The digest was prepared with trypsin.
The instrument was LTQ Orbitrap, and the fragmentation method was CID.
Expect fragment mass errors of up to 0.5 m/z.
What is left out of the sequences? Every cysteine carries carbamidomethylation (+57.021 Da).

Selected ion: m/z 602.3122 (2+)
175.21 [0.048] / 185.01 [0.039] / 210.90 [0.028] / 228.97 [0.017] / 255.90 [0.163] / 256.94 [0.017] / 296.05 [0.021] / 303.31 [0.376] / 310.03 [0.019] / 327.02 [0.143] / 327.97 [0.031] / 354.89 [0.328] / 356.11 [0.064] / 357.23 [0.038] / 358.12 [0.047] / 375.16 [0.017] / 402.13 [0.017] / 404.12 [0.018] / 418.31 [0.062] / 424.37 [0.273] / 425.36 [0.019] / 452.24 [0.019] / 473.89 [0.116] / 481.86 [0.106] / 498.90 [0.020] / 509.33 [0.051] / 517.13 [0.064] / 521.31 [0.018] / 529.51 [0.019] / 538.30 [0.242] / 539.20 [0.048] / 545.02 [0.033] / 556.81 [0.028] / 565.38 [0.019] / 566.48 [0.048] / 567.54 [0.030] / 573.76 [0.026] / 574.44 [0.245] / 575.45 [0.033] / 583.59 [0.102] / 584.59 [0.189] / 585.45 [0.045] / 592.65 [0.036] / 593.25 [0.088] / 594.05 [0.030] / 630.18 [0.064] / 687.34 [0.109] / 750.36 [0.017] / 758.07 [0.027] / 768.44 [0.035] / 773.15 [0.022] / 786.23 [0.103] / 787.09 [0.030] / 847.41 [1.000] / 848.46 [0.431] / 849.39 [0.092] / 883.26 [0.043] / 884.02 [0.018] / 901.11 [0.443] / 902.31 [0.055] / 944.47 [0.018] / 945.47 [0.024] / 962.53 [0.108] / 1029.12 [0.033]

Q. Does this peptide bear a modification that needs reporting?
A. Negative.

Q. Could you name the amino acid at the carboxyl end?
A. Arginine [R].

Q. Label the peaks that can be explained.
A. [(175.21, "y1 +R"), (303.31, "y2 +K"), (418.31, "y3 +D"), (574.44, "y5 +GV"), (847.41, "y7 +CL"), (424.37, "y7++"), (962.53, "y8 +D"), (481.86, "y8++"), (538.30, "y9++ +L"), (573.76, "y10++ +A"), (630.18, "b6"), (786.23, "b8 +GV"), (901.11, "b9 +D"), (945.47, "y8-NH3"), (768.44, "b8-H2O"), (883.26, "b9-H2O"), (687.34, "y6 or b7"), (593.25, "parent-H2O++"), (575.45, "y5 isotope"), (787.09, "b8 isotope"), (848.46, "y7 isotope"), (902.31, "b9 isotope")]

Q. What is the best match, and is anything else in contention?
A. GALDCLGVDKR - 0.99

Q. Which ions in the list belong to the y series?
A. y1, y2, y3, y5, y7, y8, y9 and y10.

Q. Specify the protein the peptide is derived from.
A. Small ribosomal subunit protein uS12 (rpsL, B2UMU4), residues 100 to 110.

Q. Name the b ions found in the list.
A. b6, b8 and b9.

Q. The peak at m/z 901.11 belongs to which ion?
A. mz=901.11; ion=b9; description=the first 9 residues (GALDCLGVD), charge 1+